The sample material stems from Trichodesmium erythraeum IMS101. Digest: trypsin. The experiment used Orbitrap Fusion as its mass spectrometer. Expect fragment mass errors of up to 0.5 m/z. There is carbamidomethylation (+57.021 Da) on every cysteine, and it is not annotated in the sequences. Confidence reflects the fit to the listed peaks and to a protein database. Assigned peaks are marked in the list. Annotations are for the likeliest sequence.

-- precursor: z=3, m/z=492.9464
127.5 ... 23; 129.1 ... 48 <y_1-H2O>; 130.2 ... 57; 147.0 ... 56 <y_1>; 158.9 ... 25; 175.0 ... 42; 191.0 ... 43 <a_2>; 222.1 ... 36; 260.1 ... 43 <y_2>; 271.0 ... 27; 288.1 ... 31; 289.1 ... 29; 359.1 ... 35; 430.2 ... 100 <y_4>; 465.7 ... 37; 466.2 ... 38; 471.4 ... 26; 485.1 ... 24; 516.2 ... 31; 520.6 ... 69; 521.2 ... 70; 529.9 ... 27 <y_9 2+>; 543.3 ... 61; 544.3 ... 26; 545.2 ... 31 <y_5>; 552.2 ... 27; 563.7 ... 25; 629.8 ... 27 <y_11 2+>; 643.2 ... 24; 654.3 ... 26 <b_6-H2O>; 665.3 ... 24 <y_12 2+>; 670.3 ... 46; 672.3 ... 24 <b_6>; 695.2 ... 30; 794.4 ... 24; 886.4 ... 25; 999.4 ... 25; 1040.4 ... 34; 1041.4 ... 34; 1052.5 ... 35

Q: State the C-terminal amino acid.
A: Lysine (K)

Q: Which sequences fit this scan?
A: M(ox)ASLRPLFDGIIK
How sure: almost certain

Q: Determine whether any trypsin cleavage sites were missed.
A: Zero missed sites.

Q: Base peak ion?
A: Peak at m/z 430.2, assigned y_4: the last 4 residues (GIIK), charge 1+.